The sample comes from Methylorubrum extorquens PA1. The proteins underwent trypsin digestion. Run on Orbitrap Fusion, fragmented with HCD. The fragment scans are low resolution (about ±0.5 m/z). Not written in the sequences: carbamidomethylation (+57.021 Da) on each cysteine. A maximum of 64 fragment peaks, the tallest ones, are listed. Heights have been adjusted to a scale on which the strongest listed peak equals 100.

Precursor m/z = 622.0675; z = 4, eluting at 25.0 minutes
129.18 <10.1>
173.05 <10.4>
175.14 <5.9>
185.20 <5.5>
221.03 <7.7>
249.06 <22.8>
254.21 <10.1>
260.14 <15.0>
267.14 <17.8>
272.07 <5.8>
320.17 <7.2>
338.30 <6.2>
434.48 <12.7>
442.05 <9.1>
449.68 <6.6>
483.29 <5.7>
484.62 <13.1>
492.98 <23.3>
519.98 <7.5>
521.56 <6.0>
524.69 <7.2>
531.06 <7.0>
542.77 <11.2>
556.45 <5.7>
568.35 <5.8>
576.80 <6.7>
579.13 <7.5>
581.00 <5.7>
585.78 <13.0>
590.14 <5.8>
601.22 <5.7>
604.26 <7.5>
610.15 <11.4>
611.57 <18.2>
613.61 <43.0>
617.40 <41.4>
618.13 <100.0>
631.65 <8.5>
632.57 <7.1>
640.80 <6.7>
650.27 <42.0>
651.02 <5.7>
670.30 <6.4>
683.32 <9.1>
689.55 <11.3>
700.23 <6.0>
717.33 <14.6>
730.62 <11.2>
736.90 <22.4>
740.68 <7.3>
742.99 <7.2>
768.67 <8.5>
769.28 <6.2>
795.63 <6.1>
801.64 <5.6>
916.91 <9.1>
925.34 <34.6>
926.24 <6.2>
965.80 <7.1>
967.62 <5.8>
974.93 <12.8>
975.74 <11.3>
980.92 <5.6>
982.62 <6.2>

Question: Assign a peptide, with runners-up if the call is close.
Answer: EHATVVGSDGGHVGTVDHVGKGEIK
Assignment confidence: 99%
Lower-ranked matches: none in contention

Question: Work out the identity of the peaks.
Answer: 650.27 is y(20)+++, 617.40 is y(19)+++, 925.34 is y(19)++, 492.98 is y(14)+++, 249.06 is b(2)-H2O, 267.14 is b(2), 260.14 is y(2), 974.93 is y(20)++, 434.48 is y(8)++, 730.62 is y(7), 129.18 is y(1)-H2O, 683.32 is y(21)+++, 320.17 is b(3)-H2O, 338.30 is b(3), 982.62 is y(9), 795.63 is y(16)++, 556.45 is y(5)-H2O

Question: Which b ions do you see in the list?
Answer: b2 and b3.